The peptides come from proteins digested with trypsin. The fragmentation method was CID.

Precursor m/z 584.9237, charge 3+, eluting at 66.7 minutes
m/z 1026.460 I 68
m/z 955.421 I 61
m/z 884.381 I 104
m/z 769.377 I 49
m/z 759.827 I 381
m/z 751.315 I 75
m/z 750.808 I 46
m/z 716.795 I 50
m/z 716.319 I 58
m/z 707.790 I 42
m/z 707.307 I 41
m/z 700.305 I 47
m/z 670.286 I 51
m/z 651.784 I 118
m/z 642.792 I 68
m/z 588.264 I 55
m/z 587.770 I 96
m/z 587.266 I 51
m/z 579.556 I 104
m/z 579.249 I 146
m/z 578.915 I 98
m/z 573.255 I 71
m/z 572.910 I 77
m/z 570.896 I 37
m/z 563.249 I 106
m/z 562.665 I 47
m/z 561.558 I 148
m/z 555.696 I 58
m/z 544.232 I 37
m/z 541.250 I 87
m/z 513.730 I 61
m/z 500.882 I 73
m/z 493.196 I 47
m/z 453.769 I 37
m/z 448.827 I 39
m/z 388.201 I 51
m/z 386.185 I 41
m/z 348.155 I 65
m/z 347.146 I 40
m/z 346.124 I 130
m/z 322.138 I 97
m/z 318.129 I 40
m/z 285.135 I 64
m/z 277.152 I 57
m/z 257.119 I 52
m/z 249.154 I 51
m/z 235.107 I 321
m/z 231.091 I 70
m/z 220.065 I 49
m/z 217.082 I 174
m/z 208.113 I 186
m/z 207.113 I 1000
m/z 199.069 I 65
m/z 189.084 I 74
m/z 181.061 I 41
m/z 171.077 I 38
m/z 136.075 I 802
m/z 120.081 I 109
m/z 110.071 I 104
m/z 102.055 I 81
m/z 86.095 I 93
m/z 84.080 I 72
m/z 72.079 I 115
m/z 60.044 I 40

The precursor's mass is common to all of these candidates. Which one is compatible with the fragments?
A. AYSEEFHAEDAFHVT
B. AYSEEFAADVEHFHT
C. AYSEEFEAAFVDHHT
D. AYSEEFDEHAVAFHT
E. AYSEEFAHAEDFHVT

B, AYSEEFAADVEHFHT. Matching b and y ions: 8 for A, 14 for B, 9 for C, 9 for D and 9 for E.

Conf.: confident, 99%
Labelled peaks: 207.113 a2, 136.075 Imm-Y, 759.827 y13 2+, 235.107 b2, 217.082 int. SE, 579.249 precursor-NH3 3+, 346.124 int. SEE, 651.784 y11 2+, 72.079 Imm-V, 120.081 Imm-F, 884.381 y7, 110.071 Imm-H, 578.915 precursor-H2O 3+, 322.138 b3, 541.250 y4, 102.055 y1-H2O, 751.315 y13-H2O 2+ M+1, 189.084 int. SE-CO, 642.792 y11-H2O 2+, 1026.460 y9, 348.155 int. EFA, 199.069 int. SE-H2O, 285.135 int. HF, 955.421 y8, 513.730 y9 2+, 716.319 y12 2+, 257.119 y2, 670.286 y5, 587.266 y10 2+, 769.377 y6, 750.808 y13-H2O 2+, 386.185 y3-H2O, 707.307 y12-H2O 2+, 60.044 Imm-S